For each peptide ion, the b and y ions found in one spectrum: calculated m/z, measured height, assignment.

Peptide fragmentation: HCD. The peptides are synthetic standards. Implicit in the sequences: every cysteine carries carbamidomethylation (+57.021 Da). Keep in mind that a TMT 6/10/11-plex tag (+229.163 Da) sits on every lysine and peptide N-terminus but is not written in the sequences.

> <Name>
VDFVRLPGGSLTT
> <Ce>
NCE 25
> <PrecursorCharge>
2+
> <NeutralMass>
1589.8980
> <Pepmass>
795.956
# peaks
120.066;1.0 (y1)
221.113;14.0 (y2)
329.239;38.0 (b1)
444.266;100.0 (b2)
480.297;5.0 (b6 2+)
557.335;5.0 (b8 2+)
585.845;4.0 (b9 2+)
591.334;6.0 (b3)
629.361;11.0 (b10 2+)
632.325;30.0 (y7)
685.903;42.0 (b11 2+)
690.402;9.0 (b4)
736.427;99.0 (b12 2+)
846.503;9.0 (b5)
901.510;6.0 (y9)
959.588;10.0 (b6)
1147.647;27.0 (y11)
1262.674;13.0 (y12)

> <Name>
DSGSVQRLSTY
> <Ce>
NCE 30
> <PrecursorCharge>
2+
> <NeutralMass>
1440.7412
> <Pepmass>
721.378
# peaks
182.081;15.0 (y1)
283.129;29.0 (y2)
345.197;100.0 (b1)
370.161;5.0 (y3)
432.229;16.0 (b2)
480.259;73.0 (b7 2+)
489.251;9.0 (b3)
536.801;19.0 (b8 2+)
576.283;25.0 (b4)
580.317;29.0 (b9 2+)
630.841;47.0 (b10 2+)
639.346;13.0 (y5)
675.351;35.0 (b5)
767.405;4.0 (y6)
803.410;12.0 (b6)
866.473;3.0 (y7)
953.505;2.0 (y8)
1010.527;7.0 (y9)
1097.559;34.0 (y10)

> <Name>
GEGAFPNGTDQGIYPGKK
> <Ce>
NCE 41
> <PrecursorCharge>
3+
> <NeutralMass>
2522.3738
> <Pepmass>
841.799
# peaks
287.192;8.0 (b1)
376.276;18.0 (y1)
395.781;1.0 (y3 2+)
416.234;19.0 (b2)
444.308;33.0 (y4 2+)
473.256;24.0 (b3)
525.839;17.0 (y5 2+)
544.293;92.0 (b4)
610.892;3.0 (y7 2+)
674.921;5.0 (y8 2+)
691.361;100.0 (b5)
788.414;1.0 (b6)
790.555;9.0 (y3)
887.608;60.0 (y4)
902.457;12.0 (b7)
917.017;2.0 (y13 2+)
959.478;4.0 (b8)
1050.671;16.0 (y5)
1060.526;2.0 (b9)
1163.755;2.0 (y6)
1175.553;7.0 (b10)
1220.777;3.0 (y7)
1360.633;4.0 (b12)
1473.717;1.0 (b13)

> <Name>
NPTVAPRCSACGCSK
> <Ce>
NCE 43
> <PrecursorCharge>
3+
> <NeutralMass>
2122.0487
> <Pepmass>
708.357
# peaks
344.213;100.0 (b1)
376.276;26.0 (y1)
441.266;5.0 (b2)
463.308;23.0 (y2)
483.290;5.0 (b7 2+)
542.314;27.0 (b3)
641.382;34.0 (b4)
680.360;26.0 (y4)
706.326;10.0 (y10 2+)
712.419;46.0 (b5)
741.844;7.0 (y11 2+)
791.378;8.0 (y12 2+)
840.391;20.0 (y5)
841.902;5.0 (y13 2+)
890.429;49.0 (y14 2+)
911.428;13.0 (y6)
998.460;10.0 (y7)
1158.490;7.0 (y8)

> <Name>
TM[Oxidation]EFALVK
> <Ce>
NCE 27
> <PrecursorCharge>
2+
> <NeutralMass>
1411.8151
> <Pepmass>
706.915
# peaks
331.218;34.0 (b1)
376.276;100.0 (y1)
475.344;39.0 (y2)
478.253;8.0 (b2)
588.428;28.0 (y3)
607.296;27.0 (b3)
659.465;28.0 (y4)
754.364;15.0 (b4)
806.534;31.0 (y5)
825.401;11.0 (b5)
935.576;7.0 (y6)
938.485;18.0 (b6)
1037.554;18.0 (b7)
1082.612;11.0 (y7)

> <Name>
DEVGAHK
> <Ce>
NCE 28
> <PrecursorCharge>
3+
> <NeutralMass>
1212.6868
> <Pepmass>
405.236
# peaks
257.171;100.0 (y2 2+)
292.690;12.0 (y3 2+)
321.200;15.0 (y4 2+)
345.197;6.0 (b1)
370.734;29.0 (y5 2+)
376.276;73.0 (y1)
419.716;16.0 (b6 2+)
435.256;3.0 (y6 2+)
474.240;31.0 (b2)
513.335;25.0 (y2)
573.308;8.0 (b3)
584.372;3.0 (y3)
630.330;38.0 (b4)
641.393;5.0 (y4)
701.367;45.0 (b5)

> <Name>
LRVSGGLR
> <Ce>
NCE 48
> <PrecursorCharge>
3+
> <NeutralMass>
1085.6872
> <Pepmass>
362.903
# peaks
175.119;100.0 (y1)
250.181;15.0 (b2 2+)
288.203;5.0 (y2)
299.716;1.0 (b3 2+)
343.254;42.0 (b1)
345.224;10.0 (y3)
371.742;4.0 (b5 2+)
372.727;3.0 (y7 2+)
402.246;24.0 (y4)
489.278;35.0 (y5)
499.355;1.0 (b2)
588.346;15.0 (y6)
742.477;2.0 (b5)

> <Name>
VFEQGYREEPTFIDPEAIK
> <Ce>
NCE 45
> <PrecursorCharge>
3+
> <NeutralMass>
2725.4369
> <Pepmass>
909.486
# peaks
329.239;66.0 (b1)
376.276;100.0 (y1)
476.307;31.0 (b2)
489.360;36.0 (y2)
555.301;11.0 (b7 2+)
560.397;40.0 (y3)
605.350;41.0 (b3)
619.822;6.0 (b8 2+)
684.343;13.0 (b9 2+)
689.440;15.0 (y4)
732.870;5.0 (b10 2+)
733.408;29.0 (b4)
783.393;7.0 (b11 2+)
786.492;71.0 (y5)
790.430;42.0 (b5)
856.928;9.0 (b12 2+)
901.519;6.0 (y6)
913.470;3.0 (b13 2+)
953.493;20.0 (b6)
970.983;17.0 (b14 2+)
1109.594;3.0 (b7)
1238.637;3.0 (b8)
1367.679;5.0 (b9)
1712.848;5.0 (b12)
1940.959;3.0 (b14)

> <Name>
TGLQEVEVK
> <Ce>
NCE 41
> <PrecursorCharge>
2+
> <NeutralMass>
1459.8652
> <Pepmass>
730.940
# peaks
331.218;37.0 (b1)
376.276;81.0 (y1)
388.239;65.0 (b2)
475.344;52.0 (y2)
501.323;59.0 (b3)
604.387;36.0 (y3)
629.382;60.0 (b4)
703.455;26.0 (y4)
758.425;100.0 (b5)
832.498;15.0 (y5)
857.493;37.0 (b6)
960.556;11.0 (y6)
986.536;46.0 (b7)
1073.640;3.0 (y7)
1085.604;10.0 (b8)
1130.662;8.0 (y8)

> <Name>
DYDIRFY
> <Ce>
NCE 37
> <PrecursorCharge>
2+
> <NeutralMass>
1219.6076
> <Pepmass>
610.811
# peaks
182.081;3.0 (y1)
329.150;7.0 (y2)
345.197;9.0 (b1)
446.740;10.0 (b5 2+)
485.251;3.0 (y3)
508.260;7.0 (b2)
598.335;77.0 (y4)
623.287;100.0 (b3)
713.362;3.0 (y5)
736.371;7.0 (b4)
876.425;15.0 (y6)

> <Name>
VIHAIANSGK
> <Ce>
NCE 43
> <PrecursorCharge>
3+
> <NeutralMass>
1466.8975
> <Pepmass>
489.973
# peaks
290.194;99.0 (b3 2+)
325.713;20.0 (b4 2+)
329.239;33.0 (b1)
376.276;8.0 (y1)
382.255;1.0 (b5 2+)
433.297;15.0 (y2)
442.323;100.0 (b2)
520.329;14.0 (y3)
579.382;21.0 (b3)
634.372;10.0 (y4)
650.419;9.0 (b4)
705.409;11.0 (y5)
818.493;1.0 (y6)

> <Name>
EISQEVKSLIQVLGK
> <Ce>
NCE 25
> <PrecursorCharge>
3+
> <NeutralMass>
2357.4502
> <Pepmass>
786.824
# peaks
433.297;66.7 (y2)
546.381;66.7 (y3)
736.940;66.7 (b9 2+)
773.508;66.7 (y5)
793.482;100.0 (b10 2+)
857.511;66.7 (b11 2+)
907.045;100.0 (b12 2+)
963.587;100.0 (b13 2+)

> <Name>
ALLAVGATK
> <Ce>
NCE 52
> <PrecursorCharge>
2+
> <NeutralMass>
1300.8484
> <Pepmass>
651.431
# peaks
301.207;100.0 (b1)
376.276;10.0 (y1)
414.291;53.0 (b2)
477.323;6.0 (y2)
527.375;26.0 (b3)
548.361;2.0 (y3)
598.413;12.0 (b4)
605.382;5.0 (y4)
697.481;2.0 (b5)
704.450;2.0 (y5)
754.502;2.0 (b6)
775.488;1.0 (y6)